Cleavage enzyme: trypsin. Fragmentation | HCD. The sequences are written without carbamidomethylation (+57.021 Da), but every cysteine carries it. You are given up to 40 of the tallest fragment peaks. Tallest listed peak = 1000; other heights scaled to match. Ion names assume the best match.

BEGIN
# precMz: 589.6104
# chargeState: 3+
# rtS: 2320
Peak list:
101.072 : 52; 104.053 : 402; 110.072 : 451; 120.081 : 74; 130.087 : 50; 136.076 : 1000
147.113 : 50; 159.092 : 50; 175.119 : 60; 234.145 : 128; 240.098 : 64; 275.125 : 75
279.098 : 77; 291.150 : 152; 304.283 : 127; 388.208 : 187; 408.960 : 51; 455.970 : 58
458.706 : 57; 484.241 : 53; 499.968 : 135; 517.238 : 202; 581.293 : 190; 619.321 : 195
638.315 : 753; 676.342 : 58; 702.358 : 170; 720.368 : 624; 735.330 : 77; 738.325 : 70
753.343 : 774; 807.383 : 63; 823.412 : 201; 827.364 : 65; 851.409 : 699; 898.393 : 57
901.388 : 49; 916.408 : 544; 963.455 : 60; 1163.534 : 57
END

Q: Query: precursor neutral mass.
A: It is 1765.809 Da, since (m/z − 1.00728) × 3 gives that value.

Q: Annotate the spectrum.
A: y1 147.113, y2 234.145, y4 484.241, y5 581.293, y5²⁺ 291.150, y6 638.315, y7 753.343, y8 916.408, y8²⁺ 458.706, y14²⁺ 827.364, b5 619.321, b6 720.368, b7 851.409, y1-NH3 130.087, y7-H2O 735.330, y8-H2O 898.393, b6-H2O 702.358, a7 823.412, internal YD 279.098, M immonium 104.053, F immonium 120.081, Y immonium 136.076

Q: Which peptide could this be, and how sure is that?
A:
#1 ISRFDTMYDGPSYSK (0.99)

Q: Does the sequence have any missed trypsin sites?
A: 1 (after R3).

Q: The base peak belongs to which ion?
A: The ion at m/z 136.076 is Y immonium, corresponding to the immonium ion of tyrosine.